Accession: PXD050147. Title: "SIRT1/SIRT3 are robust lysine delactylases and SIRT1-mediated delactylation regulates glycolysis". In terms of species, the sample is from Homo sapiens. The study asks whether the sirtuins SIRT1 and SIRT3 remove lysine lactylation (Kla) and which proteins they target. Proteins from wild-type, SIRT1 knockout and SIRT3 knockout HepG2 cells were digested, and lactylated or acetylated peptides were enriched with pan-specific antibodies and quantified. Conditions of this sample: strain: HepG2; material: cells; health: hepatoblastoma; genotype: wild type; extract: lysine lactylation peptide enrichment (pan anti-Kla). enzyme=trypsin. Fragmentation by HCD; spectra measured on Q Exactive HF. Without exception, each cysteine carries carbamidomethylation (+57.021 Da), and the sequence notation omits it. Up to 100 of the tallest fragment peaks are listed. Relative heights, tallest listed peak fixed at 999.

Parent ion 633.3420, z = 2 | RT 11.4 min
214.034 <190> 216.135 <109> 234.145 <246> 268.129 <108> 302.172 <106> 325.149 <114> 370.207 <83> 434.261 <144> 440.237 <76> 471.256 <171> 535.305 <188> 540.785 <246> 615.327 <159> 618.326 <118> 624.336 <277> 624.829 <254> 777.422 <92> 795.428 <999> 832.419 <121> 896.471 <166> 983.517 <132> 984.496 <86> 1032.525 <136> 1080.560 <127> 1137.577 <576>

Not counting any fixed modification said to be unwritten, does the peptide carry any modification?
Yes. The peptide carries the following: lactylation on K9.

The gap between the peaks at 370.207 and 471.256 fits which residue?
The spacing comes out at 101.049. That corresponds to threonine (T), residue mass 101.048.

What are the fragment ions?
y2 +SK (234.145) | y3 +K[Lactyl] (434.261) | y4 +T (535.305) | y6 +PY (795.428) | y7 +T (896.471) | y8 +S (983.517) | y9 +P (1080.560) | y9^2 (540.785) | y10 +G (1137.577) | b4 (370.207) | b5 +T (471.256) | b8 +PYT (832.419) | b9 +K[Lactyl] (1032.525) | y2-H2O (216.135) | y6-H2O (777.422) | prec-H2O^2 (624.336) | prec-NH3^2 (624.829) | int. TK[Lactyl] (302.172)

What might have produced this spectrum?
* KGPSTPYTK[Lactyl]SK	90%

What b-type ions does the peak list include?
b4, b5, b8 and b9.

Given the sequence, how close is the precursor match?
Error in ppm: +2.5 (calculated m/z 633.3404).